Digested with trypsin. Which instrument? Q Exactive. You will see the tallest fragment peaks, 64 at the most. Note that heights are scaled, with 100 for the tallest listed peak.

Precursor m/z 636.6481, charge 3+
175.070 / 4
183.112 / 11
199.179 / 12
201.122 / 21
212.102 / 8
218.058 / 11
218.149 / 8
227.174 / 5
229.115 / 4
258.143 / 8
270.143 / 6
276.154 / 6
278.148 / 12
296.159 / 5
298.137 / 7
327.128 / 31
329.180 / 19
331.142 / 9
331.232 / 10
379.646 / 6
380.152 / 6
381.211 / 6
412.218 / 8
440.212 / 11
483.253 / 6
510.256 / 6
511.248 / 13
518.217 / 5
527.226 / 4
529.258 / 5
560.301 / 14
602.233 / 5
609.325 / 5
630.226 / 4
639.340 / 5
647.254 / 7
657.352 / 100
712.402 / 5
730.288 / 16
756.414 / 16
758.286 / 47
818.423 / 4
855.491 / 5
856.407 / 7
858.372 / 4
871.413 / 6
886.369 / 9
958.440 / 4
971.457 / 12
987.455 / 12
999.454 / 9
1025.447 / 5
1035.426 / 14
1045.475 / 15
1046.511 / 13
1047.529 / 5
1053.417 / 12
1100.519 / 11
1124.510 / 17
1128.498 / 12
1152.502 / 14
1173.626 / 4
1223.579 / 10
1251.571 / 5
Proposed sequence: none found
Precursor neutral mass: 1906.922 Da